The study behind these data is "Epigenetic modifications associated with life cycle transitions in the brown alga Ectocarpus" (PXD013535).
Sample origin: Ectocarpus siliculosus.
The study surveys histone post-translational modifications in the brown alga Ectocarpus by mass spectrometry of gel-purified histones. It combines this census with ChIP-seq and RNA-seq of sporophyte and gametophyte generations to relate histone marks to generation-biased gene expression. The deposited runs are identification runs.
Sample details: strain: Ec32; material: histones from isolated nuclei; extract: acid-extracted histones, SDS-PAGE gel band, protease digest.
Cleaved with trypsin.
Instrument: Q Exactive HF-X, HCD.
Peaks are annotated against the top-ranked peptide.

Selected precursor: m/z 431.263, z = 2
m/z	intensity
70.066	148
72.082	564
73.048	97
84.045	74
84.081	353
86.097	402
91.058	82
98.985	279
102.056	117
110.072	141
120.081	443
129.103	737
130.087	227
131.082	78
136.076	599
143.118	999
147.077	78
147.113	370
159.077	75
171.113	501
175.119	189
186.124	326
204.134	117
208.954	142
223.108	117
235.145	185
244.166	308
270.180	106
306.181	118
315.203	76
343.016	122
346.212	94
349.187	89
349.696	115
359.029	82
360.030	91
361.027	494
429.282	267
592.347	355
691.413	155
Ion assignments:
| m/z | ion |
|---|---|
| 70.066 | imm(P) |
| 72.082 | imm(V) |
| 84.081 | imm(K-NH3) |
| 86.097 | imm(L/I) |
| 129.103 | y1-H2O |
| 130.087 | y1-NH3 |
| 136.076 | imm(Y) |
| 143.118 | a2 |
| 147.113 | y1 |
| 171.113 | b2 |
| 186.124 | int(GK) |
| 244.166 | y2 |
| 270.180 | b3 |
| 346.212 | y6++ |
| 349.187 | int(YGK) |
| 349.696 | b7-NH3++ |
| 429.282 | y4 |
| 592.347 | y5 |
| 691.413 | y6 |
Top hit: GIVYGKPK
Probability: 0.99
Other possibilities: n/a
Monoisotopic mass: 860.5120 Da
Backbone bonds with an ion: 5 of 7
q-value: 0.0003
Protein match: Ribosomal protein L15 (Esi_0005_0174, D8LNT0)
Residues: 78-85
Organism: Ectocarpus siliculosus
Residues the ladder does not order: G1-I2, G5-K6